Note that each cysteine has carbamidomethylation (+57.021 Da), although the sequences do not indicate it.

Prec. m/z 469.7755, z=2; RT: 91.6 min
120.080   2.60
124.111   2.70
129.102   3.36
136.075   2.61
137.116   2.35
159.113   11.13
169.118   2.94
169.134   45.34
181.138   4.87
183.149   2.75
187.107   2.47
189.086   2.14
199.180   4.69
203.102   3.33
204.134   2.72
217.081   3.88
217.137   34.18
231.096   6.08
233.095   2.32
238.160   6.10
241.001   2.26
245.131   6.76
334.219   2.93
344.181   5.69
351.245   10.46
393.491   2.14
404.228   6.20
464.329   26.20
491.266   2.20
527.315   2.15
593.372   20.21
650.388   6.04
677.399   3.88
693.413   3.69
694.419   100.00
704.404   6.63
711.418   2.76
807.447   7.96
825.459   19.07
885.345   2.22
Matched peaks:
- y1, 181.138
- TE-CO internal, 203.102
- a2, 217.137
- TE internal, 231.096
- MT internal, 233.095
- y2, 238.160
- b2, 245.131
- y3-NH3, 334.219
- TEI internal, 344.181
- y3, 351.245
- y7-H2O 2+, 404.228
- y4, 464.329
- y5, 593.372
- y6-NH3, 677.399
- y6, 694.419
- y7-H2O, 807.447
- y7, 825.459
Peptide call: LMTEILGR(+6)
Probability: 0.99
Modifications: a heavy SILAC label on R8
Monoisotopic mass: 937.5362 Da
Matched intensity: 69%
Bonds covered: 7 of 7
From protein: Cleavage and polyadenylation specificity factor subunit 5 (NUDT21, O43809)
Position in protein: 124-131
Protein's organism: Homo sapiens
Neutral mass: 937.536 Da

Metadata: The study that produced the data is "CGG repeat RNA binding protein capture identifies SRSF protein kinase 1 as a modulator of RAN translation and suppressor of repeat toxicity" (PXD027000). Taxon: Homo sapiens. The sample: strain: HEK293T; material: cells; extract: FLAG pull-down of PP7-tagged RNA. Enzymatic digestion was performed using trypsin. Tandem mass spectra were obtained on Orbitrap Fusion by means of HCD fragmentation.